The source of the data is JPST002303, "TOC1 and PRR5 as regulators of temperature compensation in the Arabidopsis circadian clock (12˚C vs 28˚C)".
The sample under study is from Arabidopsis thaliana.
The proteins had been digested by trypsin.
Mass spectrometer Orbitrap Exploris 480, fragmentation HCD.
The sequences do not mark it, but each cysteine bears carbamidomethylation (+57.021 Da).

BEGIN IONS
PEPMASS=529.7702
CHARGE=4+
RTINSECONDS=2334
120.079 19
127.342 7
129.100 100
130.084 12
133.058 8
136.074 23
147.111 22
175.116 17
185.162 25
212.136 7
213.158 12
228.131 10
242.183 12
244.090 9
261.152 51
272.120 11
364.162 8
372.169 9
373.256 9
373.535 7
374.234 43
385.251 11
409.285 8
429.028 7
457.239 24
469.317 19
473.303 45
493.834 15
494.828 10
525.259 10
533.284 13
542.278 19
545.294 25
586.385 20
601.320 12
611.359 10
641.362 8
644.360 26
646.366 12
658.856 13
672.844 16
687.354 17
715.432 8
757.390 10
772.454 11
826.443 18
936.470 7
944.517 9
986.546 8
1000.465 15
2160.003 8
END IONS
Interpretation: KYQAHDPDNQFKVGDVVR
Estimated confidence: high
Formula: C93H142N28O29
Theoretical neutral mass: 2115.0498 Da
Matched intensity: 20%
Cleavages seen: 6 of 17
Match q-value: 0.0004
Neutral mass: 2115.052 Da
Residues whose order the peaks leave open: K1-D6, P7-F11, G14-D15
Peak annotations: 175.116 (y1), 373.256 (y3), 545.294 (y5), 644.360 (y6), 772.454 (y7), 687.354 (y12^2+), 372.169 (b6^2+), 525.259 (precursor-18^4+), 120.079 (F immonium), 136.074 (Y immonium)